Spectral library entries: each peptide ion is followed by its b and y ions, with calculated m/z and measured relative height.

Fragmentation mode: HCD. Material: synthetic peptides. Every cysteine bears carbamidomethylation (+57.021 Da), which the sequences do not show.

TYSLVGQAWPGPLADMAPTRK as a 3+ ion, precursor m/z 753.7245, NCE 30
(627.337, 100)[y12++] (1253.667, 95)[y12]
(848.435, 48)[y16++] (720.377, 38)[y13++]
(265.118, 27)[b2] (897.970, 27)[y17++]
(352.150, 23)[b3] (998.028, 20)[y19++]
(889.456, 16)[y8] (501.314, 15)[y4]
(1156.614, 14)[y11] (703.392, 13)[y6]
(818.419, 12)[y7] (954.512, 11)[y18++]
(550.300, 9)[y10++] (755.895, 9)[y14++]
(465.234, 8)[b4] (820.420, 8)[b8]
(1099.593, 8)[y10] (819.925, 7)[y15++]
(1439.746, 7)[y13] (572.352, 6)[y5]
(147.113, 3)[y1] (564.303, 3)[b5]

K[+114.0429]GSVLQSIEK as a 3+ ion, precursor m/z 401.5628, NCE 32
(486.267, 100)[b4] (476.271, 69)[y4]
(387.199, 52)[b3] (147.113, 43)[y1]
(276.155, 43)[y2] (604.330, 42)[y5]
(300.167, 31)[b2] (599.351, 26)[b5]
(717.414, 25)[y6] (389.239, 16)[y3]
(814.442, 4)[b7] (364.208, 2)[b6++]

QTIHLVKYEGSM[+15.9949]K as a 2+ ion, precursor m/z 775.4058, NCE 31
(957.471, 100)[y8] (858.403, 74)[y7]
(604.311, 66)[y10++] (1207.614, 63)[y10]
(1070.555, 61)[y9] (711.376, 58)[y12++]
(438.202, 53)[y4] (593.341, 50)[b5]
(660.853, 45)[y11++] (730.308, 45)[y6]
(230.114, 29)[b2] (480.257, 29)[b4]
(294.148, 26)[y2] (147.113, 24)[y1]
(567.244, 24)[y5] (692.409, 21)[b6]
(702.353, 21)[b12++]

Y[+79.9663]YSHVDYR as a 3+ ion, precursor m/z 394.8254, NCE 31
(338.182, 100)[y2] (453.209, 26)[y3]
(345.172, 25)[y5++] (552.278, 21)[y4]
(388.688, 11)[y6++] (175.119, 10)[y1]
(689.337, 5)[y5] (407.100, 4)[b2]
(631.191, 4)[b4] (494.132, 3)[b3]
(316.099, 2)[b4++] (470.220, 1)[y7++]
(776.369, 1)[y6]

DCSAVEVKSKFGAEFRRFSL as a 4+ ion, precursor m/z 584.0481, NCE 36
(686.709, 100)[y18+++] (634.019, 53)[y16+++]
(722.888, 51)[y12++] (786.936, 46)[y13++]
(132.102, 44)[y1] (276.065, 42)[b2]
(657.699, 37)[y17+++] (413.240, 35)[y6++]
(900.991, 30)[y15++] (836.470, 28)[y14++]
(615.325, 27)[y10++] (557.982, 24)[y14+++]
(600.997, 19)[y15+++] (219.134, 18)[y2]
(524.960, 12)[y13+++] (679.372, 12)[y11++]
(541.791, 9)[y9++] (950.526, 9)[y16++]
(453.251, 6)[y11+++] (363.097, 5)[b3]
(678.405, 5)[y5] (477.761, 4)[y7++]
(482.261, 4)[y12+++] (825.473, 4)[y6]
(954.516, 4)[y7] (434.134, 3)[b4]
(740.053, 3)[y19+++] (522.303, 2)[y4]

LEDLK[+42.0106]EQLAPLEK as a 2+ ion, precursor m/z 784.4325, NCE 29
(486.292, 100)[y4] (927.515, 58)[y8]
(1097.620, 39)[y9] (557.329, 37)[y5]
(358.161, 30)[b3] (1325.731, 28)[y11]
(798.472, 20)[y7] (670.413, 14)[y6]
(243.134, 13)[b2] (276.155, 13)[y2]
(147.113, 10)[y1] (641.350, 10)[b5]
(898.452, 10)[b7] (1082.573, 9)[b9]
(471.245, 5)[b4] (770.393, 5)[b6]
(1011.536, 5)[b8] (1210.704, 4)[y10]